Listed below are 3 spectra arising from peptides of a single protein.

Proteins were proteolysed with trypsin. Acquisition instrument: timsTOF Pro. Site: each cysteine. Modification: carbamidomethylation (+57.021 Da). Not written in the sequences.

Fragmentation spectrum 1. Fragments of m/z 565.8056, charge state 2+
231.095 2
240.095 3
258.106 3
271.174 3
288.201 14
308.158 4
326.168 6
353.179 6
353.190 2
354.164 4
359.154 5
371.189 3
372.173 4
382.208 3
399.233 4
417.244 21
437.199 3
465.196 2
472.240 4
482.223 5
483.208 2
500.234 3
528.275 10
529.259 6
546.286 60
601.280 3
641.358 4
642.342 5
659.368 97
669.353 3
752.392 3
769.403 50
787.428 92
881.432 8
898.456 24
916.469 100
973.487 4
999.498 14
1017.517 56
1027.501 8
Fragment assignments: int(TE) = 231.095 | int(EQ-H2O) = 240.095 | int(EQ) = 258.106 | y(2)-NH3+ = 271.174 | y(2)+ = 288.201 | b(3)-H2O+ = 326.168 | int(EQL-H2O) = 353.179 | int(LEE-H2O) = 354.164 | int(TEQ) = 359.154 | int(EQL) = 371.189 | int(LEE) = 372.173 | y(3)-H2O+ = 399.233 | y(3)+ = 417.244 | b(4)+ = 472.240 | int(EQLE) = 500.234 | y(4)-H2O+ = 528.275 | y(4)-NH3+ = 529.259 | y(4)+ = 546.286 | y(5)-H2O+ = 641.358 | y(5)-NH3+ = 642.342 | y(5)+ = 659.368 | y(6)+ = 787.428 | y(7)-H2O+ = 898.456 | y(7)+ = 916.469 | y(8)-H2O+ = 999.498 | y(8)+ = 1017.517
Ranked matches:
  LTEQLEELR, very high

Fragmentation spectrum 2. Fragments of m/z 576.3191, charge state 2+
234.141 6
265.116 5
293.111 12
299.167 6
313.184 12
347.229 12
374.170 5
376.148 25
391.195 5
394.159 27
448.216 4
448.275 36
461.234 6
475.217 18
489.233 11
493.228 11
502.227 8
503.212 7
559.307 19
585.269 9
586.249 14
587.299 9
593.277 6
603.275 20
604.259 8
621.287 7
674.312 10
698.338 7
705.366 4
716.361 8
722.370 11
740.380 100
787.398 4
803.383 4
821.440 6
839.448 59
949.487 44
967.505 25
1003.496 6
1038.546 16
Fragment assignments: y(2)+ = 234.141 | int(YE-CO) = 265.116 | int(YE) = 293.111 | b(3)+ = 313.184 | y(3)+ = 347.229 | int(YET-H2O) = 376.148 | int(QVY) = 391.195 | int(YET) = 394.159 | y(4)+ = 448.275 | int(VYET) = 493.228 | y(5)-H2O+ = 559.307 | y(6)-H2O+ = 722.370 | y(6)+ = 740.380 | b(7)-H2O+ = 787.398 | y(7)-H2O+ = 821.440 | y(7)+ = 839.448 | y(8)-H2O+ = 949.487 | y(8)+ = 967.505 | y(9)+ = 1038.546
Ranked matches:
  LAQVYETISK, very high

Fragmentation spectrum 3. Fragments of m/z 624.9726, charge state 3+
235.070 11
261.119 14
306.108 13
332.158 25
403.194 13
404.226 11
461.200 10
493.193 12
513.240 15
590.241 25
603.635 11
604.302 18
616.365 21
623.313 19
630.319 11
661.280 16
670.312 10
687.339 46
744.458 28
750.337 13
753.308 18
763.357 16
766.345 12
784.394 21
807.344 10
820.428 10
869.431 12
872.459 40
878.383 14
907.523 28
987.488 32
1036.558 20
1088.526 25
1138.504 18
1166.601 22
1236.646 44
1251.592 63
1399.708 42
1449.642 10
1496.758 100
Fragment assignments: b(3)+ = 306.108 | int(APY) = 332.158 | int(AAPY) = 403.194 | int(PYAE) = 461.200 | int(YAEE) = 493.193 | int(PYAEE) = 590.241 | prec-CH4SO+++ = 603.635 | y(5)+ = 616.365 | y(6)+ = 744.458 | int(PYAEEY) = 753.308 | y(13)++ = 784.394 | y(7)+ = 907.523 | y(8)+ = 1036.558 | y(10)+ = 1236.646 | y(11)+ = 1399.708 | y(12)+ = 1496.758
Ranked matches:
  SM[Oxidation]AAPYAEEYKEQLVK, very high
Likely interfering peptide: HTIVGDYTDGKGPEWAK/3 at m/z 625.31, with y(3)+ = 404.226 | b(6)+ = 623.313 | y(5)+ = 630.319 | y(6)+ = 687.339 | y(8)+ = 872.459 | y(9)+ = 987.488 | y(10)+ = 1088.526 | y(11)+ = 1251.592

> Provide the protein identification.
Apolipoprotein A-I (LOC113077258, A0A6P6N8U2, Carassius auratus).

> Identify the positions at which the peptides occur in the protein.
LTEQLEELR (194-202), SMAAPYAEEYKEQLVK (203-218), LAQVYETISK (249-258).

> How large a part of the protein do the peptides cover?
A total of 35 of 262 residues (13%).